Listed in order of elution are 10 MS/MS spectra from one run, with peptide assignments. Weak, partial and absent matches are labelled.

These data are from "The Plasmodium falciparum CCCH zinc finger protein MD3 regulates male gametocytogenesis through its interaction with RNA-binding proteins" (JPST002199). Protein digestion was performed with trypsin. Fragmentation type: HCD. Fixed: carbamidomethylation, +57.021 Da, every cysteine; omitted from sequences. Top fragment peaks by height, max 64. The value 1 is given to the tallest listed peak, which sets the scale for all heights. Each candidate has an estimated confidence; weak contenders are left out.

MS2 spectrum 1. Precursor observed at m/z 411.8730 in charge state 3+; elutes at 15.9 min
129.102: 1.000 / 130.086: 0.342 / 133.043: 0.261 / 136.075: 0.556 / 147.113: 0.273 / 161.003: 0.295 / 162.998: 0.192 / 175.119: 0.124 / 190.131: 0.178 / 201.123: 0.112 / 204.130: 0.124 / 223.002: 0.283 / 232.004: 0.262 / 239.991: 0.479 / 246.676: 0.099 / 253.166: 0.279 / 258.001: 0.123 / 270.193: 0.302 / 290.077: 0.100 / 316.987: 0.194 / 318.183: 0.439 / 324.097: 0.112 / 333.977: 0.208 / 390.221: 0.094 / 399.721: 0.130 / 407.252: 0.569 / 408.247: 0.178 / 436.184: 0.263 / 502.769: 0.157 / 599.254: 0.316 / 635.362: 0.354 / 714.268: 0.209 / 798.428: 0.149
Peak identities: 147.11 is y1, 436.18 is y3, 599.25 is y4, 714.27 is y5, 270.19 is b2, 407.25 is b3, 204.13 is b3²⁺, 635.36 is b5, 318.18 is b5²⁺, 798.43 is b6, 399.72 is b6²⁺, 129.10 is y1-H2O, 130.09 is y1-NH3, 253.17 is b2-NH3, 390.22 is b3-NH3, 133.04 is C(cam) immonium, 136.08 is Y immonium
Suggested sequence: LRHLDYCEK (prob. 99%)

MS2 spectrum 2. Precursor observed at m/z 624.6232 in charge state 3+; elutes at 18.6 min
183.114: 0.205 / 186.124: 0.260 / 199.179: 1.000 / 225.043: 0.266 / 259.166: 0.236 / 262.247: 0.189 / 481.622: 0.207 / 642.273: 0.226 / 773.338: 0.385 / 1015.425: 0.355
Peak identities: 642.27 is y5, 773.34 is y6, 1015.43 is y8, 199.18 is a2
Suggested sequence: IIDTSNNVNQMNDEHK (prob. 60%)

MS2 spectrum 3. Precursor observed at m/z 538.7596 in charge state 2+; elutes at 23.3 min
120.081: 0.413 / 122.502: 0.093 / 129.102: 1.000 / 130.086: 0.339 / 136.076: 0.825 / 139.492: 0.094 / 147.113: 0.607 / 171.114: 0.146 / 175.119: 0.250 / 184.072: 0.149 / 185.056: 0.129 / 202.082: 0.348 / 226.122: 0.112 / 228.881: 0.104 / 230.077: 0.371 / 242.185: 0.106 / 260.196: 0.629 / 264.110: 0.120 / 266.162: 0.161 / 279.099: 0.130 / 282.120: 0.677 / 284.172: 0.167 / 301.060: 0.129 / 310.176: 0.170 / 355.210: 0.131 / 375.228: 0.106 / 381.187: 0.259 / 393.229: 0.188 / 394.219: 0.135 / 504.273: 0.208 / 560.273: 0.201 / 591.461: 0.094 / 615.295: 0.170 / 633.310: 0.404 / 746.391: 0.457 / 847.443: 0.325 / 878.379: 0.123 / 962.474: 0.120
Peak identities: 147.11 is y1, 260.20 is y2, 375.23 is y3, 504.27 is y4, 633.31 is y5, 746.39 is y6, 847.44 is y7, 962.47 is y8, 230.08 is b2, 129.10 is y1-H2O, 130.09 is y1-NH3, 242.19 is y2-H2O, 615.30 is y5-H2O, 202.08 is a2
Suggested sequence: NDTLEEDLK (prob. 99%)

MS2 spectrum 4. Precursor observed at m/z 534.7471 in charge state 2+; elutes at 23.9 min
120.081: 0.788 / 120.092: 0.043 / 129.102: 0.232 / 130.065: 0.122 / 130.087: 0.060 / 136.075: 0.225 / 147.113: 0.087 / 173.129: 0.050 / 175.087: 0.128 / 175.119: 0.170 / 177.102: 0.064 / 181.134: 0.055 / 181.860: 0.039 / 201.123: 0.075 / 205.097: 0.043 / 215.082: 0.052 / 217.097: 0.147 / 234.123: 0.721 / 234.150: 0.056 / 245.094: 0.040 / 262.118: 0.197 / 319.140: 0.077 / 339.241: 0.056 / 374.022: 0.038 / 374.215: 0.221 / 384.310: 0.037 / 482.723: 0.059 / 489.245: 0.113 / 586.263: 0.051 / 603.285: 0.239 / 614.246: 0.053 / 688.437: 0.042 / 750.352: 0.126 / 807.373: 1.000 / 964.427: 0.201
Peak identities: 175.12 is y1, 374.22 is y3, 489.25 is y4, 603.29 is y5, 750.35 is y6, 807.37 is y7, 262.12 is b2, 319.14 is b3, 586.26 is y5-NH3, 245.09 is b2-NH3, 234.12 is a2, 177.10 is int(FG-CO), 205.10 is int(FG), 120.08 is F immonium
Suggested sequence: NFGFNDAQR (prob. 99%)

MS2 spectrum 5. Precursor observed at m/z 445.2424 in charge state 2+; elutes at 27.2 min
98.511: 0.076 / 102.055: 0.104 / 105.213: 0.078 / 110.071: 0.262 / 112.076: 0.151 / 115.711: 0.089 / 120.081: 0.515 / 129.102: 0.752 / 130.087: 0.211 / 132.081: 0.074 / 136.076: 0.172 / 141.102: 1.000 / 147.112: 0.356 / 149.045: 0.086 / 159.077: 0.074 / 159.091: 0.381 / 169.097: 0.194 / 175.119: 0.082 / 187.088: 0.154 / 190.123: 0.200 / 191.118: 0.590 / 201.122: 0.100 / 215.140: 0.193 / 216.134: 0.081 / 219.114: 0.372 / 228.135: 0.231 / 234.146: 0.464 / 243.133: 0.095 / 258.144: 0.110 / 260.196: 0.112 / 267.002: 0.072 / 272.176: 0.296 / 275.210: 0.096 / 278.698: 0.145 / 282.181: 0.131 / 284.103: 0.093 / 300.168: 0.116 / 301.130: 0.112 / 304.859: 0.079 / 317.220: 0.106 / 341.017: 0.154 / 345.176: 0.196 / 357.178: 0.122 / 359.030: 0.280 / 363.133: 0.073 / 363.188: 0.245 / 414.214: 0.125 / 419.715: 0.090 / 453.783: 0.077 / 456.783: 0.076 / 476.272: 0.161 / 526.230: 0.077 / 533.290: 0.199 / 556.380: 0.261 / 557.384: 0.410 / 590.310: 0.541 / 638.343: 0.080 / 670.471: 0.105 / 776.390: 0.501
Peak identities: 147.11 is y1, 234.15 is y2, 363.19 is y3, 476.27 is y4, 590.31 is y5, 776.39 is y6, 300.17 is b2, 414.21 is b3, 129.10 is y1-H2O, 130.09 is y1-NH3, 216.13 is y2-H2O, 345.18 is y3-H2O, 272.18 is a2, 357.18 is int(NLE), 102.06 is E immonium, 159.09 is W immonium
Suggested sequence: IWNLESK (prob. 99%)

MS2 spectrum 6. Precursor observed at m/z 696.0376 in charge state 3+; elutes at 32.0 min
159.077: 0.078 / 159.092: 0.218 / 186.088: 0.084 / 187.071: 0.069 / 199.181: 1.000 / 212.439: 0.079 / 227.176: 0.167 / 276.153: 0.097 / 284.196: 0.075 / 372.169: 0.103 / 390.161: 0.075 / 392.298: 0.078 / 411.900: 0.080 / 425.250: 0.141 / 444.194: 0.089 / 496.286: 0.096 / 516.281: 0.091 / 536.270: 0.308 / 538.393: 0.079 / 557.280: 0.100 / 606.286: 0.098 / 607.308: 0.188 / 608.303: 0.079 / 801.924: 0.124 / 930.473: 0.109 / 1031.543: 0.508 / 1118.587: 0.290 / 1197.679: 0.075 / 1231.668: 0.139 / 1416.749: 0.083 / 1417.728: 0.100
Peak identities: 276.15 is y2, 536.27 is y4, 607.31 is y5, 1031.54 is y9, 516.28 is y9²⁺, 1118.59 is y10, 1231.67 is y11, 1416.75 is y13, 801.92 is y14²⁺, 930.47 is y17²⁺, 227.18 is b2, 284.20 is b3, 199.18 is a2, 159.08 is int(GE-CO), 186.09 is int(GQ), 187.07 is int(GE), 372.17 is int(WGQ), 425.25 is int(PAQK), 496.29 is int(PAQKA), 159.09 is W immonium
Suggested sequence: LIGEAWGQLSPAQKAPYEK (prob. 99%)

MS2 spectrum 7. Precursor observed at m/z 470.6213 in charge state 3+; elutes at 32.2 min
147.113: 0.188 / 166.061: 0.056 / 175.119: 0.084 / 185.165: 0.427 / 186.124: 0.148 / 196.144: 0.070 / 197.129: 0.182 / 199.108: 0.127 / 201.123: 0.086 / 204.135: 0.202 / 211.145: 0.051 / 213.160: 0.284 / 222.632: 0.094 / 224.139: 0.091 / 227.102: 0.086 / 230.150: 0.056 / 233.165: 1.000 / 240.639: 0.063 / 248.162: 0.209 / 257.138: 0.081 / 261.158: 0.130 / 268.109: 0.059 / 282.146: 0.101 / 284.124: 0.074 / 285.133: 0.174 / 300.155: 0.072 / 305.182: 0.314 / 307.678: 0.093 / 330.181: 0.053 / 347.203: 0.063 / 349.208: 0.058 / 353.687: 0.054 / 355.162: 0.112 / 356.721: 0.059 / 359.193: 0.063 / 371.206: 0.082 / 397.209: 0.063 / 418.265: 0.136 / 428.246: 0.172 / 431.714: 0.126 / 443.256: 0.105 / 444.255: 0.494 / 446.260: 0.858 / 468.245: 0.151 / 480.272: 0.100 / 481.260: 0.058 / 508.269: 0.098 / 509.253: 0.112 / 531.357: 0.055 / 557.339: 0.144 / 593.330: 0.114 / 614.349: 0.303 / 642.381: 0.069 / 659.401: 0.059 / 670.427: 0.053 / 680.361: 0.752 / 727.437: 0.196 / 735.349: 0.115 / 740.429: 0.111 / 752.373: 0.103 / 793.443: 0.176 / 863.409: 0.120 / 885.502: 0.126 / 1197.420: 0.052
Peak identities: 175.12 is y1, 347.20 is y3, 444.26 is y4, 222.63 is y4²⁺, 557.34 is y5, 670.43 is y6, 740.43 is b7, 330.18 is y3-NH3, 201.12 is a2
Suggested sequence: LDIGKNVILPTAR (prob. 90%)

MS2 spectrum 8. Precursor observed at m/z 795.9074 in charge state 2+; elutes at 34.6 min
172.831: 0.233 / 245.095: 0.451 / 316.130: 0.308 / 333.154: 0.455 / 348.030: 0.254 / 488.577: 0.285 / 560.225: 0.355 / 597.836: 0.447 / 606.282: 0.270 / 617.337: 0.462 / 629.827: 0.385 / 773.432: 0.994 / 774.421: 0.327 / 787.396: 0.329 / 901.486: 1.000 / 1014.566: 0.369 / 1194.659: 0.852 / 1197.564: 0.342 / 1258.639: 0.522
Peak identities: 617.34 is y5, 773.43 is y7, 901.49 is y8, 1014.57 is y9, 1258.64 is y11, 629.83 is y11²⁺, 333.15 is b3, 1194.66 is y11-CH4SO, 597.84 is y11-CH4SO²⁺, 316.13 is b3-NH3, 560.23 is b5-NH3, 787.40 is precursor-NH3²⁺, 245.10 is int(PM[+15.9949])
Suggested sequence: QGFPM[+15.9949]IQGVLTNNR (prob. 90%)

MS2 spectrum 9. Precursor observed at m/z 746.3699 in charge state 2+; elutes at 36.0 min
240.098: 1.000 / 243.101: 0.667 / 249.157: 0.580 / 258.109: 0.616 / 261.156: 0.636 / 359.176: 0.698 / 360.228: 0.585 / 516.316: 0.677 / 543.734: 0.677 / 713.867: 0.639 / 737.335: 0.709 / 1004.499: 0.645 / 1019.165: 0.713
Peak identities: 261.16 is y2, 360.23 is y3, 516.32 is y5, 243.10 is b2
Suggested sequence: [+42.0106]-AEQFTEDIGVVNK (prob. 90%)

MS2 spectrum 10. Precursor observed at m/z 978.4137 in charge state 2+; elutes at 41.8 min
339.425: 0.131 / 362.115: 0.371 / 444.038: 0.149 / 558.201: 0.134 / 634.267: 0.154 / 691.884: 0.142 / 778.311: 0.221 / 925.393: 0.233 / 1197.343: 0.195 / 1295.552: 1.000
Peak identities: 634.27 is y5, 778.31 is y7, 925.39 is y8, 1295.55 is y11, 362.12 is b3
Suggested sequence: SNCWLPCLFGSPCSDR (prob. 90%)